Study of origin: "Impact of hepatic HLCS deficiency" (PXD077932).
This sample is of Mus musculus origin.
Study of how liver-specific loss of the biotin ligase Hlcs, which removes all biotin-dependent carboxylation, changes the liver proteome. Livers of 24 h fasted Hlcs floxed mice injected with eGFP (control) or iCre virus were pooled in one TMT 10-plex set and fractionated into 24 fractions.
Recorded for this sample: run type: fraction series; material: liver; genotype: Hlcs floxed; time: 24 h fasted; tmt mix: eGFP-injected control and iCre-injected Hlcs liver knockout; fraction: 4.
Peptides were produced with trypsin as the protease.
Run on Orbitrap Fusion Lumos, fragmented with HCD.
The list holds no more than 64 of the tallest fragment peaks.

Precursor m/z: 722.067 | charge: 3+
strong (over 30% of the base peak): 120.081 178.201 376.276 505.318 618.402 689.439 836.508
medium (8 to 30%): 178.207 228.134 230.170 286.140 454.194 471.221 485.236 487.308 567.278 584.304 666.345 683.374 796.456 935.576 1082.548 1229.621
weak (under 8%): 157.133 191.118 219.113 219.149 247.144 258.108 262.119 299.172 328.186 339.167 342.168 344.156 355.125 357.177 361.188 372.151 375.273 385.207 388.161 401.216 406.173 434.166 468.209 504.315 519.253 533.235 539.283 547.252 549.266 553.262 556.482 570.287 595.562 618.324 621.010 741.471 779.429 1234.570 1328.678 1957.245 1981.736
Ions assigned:
y1	376.276
y2	505.318
y3	618.402
y4	689.439
y5	836.508
y6	935.576
b2	228.134
b3	299.172
b5	485.236
b6	584.304
b7	683.374
b8	796.456
b12	1082.548
b13	1229.621
b14	1328.678
y2-H2O	487.308
b4-NH3	339.167
b5-NH3	468.209
b6-NH3	567.278
b7-NH3	666.345
b8-NH3	779.429
FA-CO internal	191.118
FA internal	219.113
FV-CO internal	219.149
FV internal	247.144
AGE internal	258.108
GGF internal	262.119
GEV internal	286.140
EVV internal	328.186
AGEV internal	357.177
GGFV internal	361.188
NAGE internal	372.151
GEVV internal	385.207
imm F	120.081
cleaved tag	230.170
Proposed peptide: LNAGEVVIGDGGFVFALEK[+229.1629]
Conf.: 99%
Monoisotopic mass: 2163.1779 Da
Matched intensity: 75%
Backbone bonds with an ion: 13 of 18
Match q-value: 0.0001
Measured neutral mass: 2163.179 Da
Residues the ladder does not order: L1-N2, G4-E5, G9-G12